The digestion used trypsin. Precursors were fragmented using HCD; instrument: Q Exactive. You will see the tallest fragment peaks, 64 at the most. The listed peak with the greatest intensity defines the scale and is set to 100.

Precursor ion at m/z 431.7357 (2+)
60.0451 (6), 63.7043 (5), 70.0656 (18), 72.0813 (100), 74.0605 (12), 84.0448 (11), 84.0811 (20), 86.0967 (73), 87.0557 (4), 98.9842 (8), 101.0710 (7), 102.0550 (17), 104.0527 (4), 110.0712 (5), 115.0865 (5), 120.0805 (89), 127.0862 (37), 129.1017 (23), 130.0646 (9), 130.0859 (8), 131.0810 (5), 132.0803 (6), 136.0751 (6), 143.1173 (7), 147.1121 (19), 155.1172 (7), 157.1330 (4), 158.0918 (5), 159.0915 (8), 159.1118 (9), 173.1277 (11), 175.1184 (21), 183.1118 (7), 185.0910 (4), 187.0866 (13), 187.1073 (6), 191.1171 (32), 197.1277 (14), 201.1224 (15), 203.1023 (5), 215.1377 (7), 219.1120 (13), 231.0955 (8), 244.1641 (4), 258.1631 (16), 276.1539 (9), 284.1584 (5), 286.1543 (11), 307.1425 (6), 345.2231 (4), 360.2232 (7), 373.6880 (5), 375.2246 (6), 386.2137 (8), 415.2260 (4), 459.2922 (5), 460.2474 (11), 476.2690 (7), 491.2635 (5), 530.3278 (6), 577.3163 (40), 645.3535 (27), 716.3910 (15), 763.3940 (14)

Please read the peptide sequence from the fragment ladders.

The precursor at m/z 431.7357, charge 2+, has a neutral mass of 861.457 Da.

With water plus a proton (19.018) as the starting point, the y ladder from the C-terminus reads:
y1 147.1121: +128.0943 = K
y2 276.1539: +129.0418 = E
y3 375.2246: +99.0707 = V
y4 476.2690: +101.0444 = T
y5 577.3163: +101.0473 = T
y6 763.3940: +186.0777 = W
Last y ion to whole peptide (MH+): 99.07 = V

The matched peptide is VWTTVEK, calculated mass 861.460 Da.

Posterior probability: 0.99
Peaks accounted for:
- 147.1121: y1
- 276.1539: y2
- 375.2246: y3
- 476.2690: y4
- 577.3163: y5
- 763.3940: y6
- 286.1543: b2
- 129.1017: y1-H2O
- 130.0859: y1-NH3
- 373.6880: y6-NH3^2
- 72.0813: Imm-V
- 74.0605: Imm-T
- 84.0448: Imm-E-H2O
- 84.0811: Imm-K-NH3
- 102.0550: Imm-E
- 159.0915: Imm-W